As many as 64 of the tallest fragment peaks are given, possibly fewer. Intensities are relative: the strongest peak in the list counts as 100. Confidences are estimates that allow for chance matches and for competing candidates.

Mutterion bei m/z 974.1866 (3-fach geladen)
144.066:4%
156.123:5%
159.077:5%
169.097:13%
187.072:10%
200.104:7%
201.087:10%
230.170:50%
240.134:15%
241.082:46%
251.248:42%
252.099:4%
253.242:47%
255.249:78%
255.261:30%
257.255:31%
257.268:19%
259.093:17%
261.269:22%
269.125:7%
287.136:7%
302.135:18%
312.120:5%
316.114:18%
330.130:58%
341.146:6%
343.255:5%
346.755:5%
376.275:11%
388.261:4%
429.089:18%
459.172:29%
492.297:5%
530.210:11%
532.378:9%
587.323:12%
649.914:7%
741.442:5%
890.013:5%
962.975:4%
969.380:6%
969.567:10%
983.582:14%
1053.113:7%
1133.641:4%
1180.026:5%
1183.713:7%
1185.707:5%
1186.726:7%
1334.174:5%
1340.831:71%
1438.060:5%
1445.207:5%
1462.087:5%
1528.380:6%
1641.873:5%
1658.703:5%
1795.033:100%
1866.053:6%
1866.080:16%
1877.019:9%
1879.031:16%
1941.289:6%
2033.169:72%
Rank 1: [+42.0106]-TDAEAQSAAPAAPLEDK[+229.1629]PQPERK[+229.1629], probability 0.99
Chemical formula: C120[13C]8H208N32[15N]2O43
Theoretical neutral mass: 2919.5344 Da
Mass error: +1.2 ppm
From protein: Y-box binding protein 2 (A0A3Q2DPP5)
Protein positions: 2-24
Order not shown by the fragments: Q6-A8, A9-A11, P13-D16, P18-E21
Fragment assignments:
- 144.066: b1
- 230.170: cleaved tag
- 240.134: int AAP
- 241.082: b2-H2O
- 259.093: b2
- 269.125: int AQS-H2O
- 287.136: int AQS
- 302.135: a3
- 312.120: b3-H2O
- 316.114: int DAE
- 330.130: b3
- 376.275: y1
- 459.172: b4
- 492.297: y6++
- 530.210: b5
- 532.378: y2
- 741.442: y4-NH3
- 983.582: y6
- 1053.113: y15++
- 1340.831: y7
- 1795.033: y11
- 1866.080: y12

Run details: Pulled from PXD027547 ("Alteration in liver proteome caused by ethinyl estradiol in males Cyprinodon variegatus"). The sample was obtained from Cyprinodon variegatus. The sample was digested using trypsin. The instrument in this experiment was LTQ Orbitrap Elite.